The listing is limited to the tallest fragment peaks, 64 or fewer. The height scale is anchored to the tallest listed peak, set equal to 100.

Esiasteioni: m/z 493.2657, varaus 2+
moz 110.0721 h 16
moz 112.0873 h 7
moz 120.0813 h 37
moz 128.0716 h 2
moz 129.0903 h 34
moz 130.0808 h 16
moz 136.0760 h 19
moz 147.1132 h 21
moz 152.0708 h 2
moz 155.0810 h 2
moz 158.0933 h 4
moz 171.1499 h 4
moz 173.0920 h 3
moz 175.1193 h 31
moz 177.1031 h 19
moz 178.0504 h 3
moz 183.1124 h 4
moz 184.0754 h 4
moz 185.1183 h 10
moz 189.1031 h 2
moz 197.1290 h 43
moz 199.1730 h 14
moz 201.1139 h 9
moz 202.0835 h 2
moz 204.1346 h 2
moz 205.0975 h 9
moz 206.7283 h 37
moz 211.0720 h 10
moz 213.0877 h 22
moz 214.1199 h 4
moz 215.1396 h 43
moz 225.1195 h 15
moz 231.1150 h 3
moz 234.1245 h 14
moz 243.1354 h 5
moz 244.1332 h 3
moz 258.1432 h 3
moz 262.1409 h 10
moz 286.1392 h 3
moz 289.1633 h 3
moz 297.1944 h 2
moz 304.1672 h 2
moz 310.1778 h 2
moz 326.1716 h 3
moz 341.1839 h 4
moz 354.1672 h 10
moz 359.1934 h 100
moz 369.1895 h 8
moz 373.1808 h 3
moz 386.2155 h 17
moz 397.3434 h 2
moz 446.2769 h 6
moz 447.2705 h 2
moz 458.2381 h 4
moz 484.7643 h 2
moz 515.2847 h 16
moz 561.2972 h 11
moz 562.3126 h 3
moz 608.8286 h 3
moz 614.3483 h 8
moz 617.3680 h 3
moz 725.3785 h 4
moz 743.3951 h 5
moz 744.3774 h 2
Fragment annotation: 147.1132 y1, 262.1409 y2, 359.1934 y3, 515.2847 y5, 258.1432 y5^2+, 614.3483 y6, 743.3951 y7, 243.1354 b2, 244.1332 y2-H2O, 341.1839 y3-H2O, 725.3785 y7-H2O, 354.1672 b3-H2O, 215.1396 a2, 286.1392 int EVG
First choice: EIEVGVPDK
Chance of being right: 99%
Alternatives: none found
Modified residues: none
Molecular formula: C43H72N10O16
Calculated mass: 984.5128 Da
Error: +4.1 ppm
Source protein: AAA family ATPase (PFDSM3638_04840, A0A5C0XP72)
Organism: Pyrococcus furiosus
Precursor neutral mass: 984.517 Da

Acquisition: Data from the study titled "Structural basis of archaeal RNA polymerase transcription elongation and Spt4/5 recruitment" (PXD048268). The sample under study is from Pyrococcus furiosus. His-tag pulldown on MagneHis beads from lysed cells, acetone precipitation, SDS-PAGE with 23 gel slices, in-gel trypsin digestion, C18 nanoLC, Q Exactive HF DDA Top30; Mascot-merged results per lane. Sample conditions: material: His-tag affinity eluate from cell lysate; genotype: His-tagged rpoD (RNA polymerase subunit D); treatment: pulldown bait: His-tagged RNA polymerase; time: 12 hours growth; medium: half-strength SME with yeast extract, peptone, pyruvate; setting: 95 °C, anaerobic. Protease for the digest: trypsin. The measurements were made on Q Exactive HF.